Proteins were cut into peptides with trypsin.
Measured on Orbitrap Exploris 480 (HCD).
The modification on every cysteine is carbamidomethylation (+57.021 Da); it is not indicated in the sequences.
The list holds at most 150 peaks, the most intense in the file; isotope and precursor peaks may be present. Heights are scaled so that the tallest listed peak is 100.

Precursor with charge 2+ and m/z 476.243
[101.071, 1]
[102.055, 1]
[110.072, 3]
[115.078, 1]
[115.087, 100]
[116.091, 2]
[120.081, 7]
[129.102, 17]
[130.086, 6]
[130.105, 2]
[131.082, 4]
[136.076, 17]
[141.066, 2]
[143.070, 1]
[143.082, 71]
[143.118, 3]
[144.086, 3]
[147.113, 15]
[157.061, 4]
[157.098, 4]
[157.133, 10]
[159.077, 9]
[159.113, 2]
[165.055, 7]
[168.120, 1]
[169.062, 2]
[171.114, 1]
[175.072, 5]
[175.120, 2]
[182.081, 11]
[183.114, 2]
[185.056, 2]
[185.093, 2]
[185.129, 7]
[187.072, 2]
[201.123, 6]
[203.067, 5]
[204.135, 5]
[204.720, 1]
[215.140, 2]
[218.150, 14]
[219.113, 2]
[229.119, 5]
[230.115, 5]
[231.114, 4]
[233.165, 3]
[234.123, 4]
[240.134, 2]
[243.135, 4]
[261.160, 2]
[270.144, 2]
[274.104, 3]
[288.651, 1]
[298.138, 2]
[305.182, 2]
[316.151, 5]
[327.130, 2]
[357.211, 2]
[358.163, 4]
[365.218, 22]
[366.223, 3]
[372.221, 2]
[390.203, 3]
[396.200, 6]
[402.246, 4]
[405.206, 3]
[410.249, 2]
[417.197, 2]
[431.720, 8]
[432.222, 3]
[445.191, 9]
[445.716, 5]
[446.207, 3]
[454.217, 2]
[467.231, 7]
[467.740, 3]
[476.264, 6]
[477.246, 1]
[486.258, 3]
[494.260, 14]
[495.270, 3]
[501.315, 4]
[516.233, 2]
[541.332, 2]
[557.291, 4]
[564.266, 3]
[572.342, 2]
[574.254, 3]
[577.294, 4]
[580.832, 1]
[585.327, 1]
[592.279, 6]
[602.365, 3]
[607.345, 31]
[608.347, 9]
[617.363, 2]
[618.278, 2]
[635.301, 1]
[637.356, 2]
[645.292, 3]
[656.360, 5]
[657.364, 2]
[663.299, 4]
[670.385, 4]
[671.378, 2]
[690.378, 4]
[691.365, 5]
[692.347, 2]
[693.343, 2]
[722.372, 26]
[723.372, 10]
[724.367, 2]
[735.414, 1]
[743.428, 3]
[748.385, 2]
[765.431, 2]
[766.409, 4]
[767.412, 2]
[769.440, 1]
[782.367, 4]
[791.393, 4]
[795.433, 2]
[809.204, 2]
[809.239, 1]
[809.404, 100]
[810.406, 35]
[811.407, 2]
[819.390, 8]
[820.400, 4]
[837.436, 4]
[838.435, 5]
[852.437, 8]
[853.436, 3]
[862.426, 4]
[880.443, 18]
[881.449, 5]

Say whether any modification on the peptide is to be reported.
No modification to report.

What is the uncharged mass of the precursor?
950.471 Da, the result of (m/z minus 1.00728) times 2.

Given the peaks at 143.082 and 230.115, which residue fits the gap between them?
It works out to 87.033, which fits serine (S) (residue mass 87.032).

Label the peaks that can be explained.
{"102.055": "Imm-E", "115.087": "a2", "116.091": "a2 isotope", "120.081": "Imm-F", "129.102": "y1-H2O", "130.086": "y1-NH3", "130.105": "y1-H2O isotope", "131.082": "internal-AS-CO", "141.066": "internal-AS-H2O", "143.082": "b2", "144.086": "b2 isotope", "147.113": "y1", "159.077": "internal-AS", "175.072": "internal-SD-CO", "185.056": "internal-SD-H2O", "201.123": "y2-NH3", "203.067": "internal-SD", "215.140": "internal-LE-CO", "218.150": "y2", "219.113": "internal-FA", "229.119": "internal-DL", "230.115": "b3", "243.135": "internal-LE", "274.104": "internal-ASD", "298.138": "internal-SDL-H2O", "316.151": "internal-SDL", "327.130": "b4-H2O", "358.163": "internal-DLE", "365.218": "y3", "366.223": "y3 isotope", "390.203": "internal-LEF", "396.200": "y7-H2O++", "405.206": "y7++", "431.720": "y8-H2O++", "432.222": "y8-H2O++ isotope", "445.191": "internal-SDLE", "494.260": "y4", "607.345": "y5", "608.347": "y5 isotope", "722.372": "y6", "723.372": "y6 isotope", "791.393": "y7-H2O", "809.404": "y7", "810.406": "y7 isotope", "811.407": "y7 2nd isotope", "862.426": "y8-H2O", "880.443": "y8", "881.449": "y8 isotope"}

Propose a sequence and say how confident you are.
AASDLEFAK
Probability: 0.99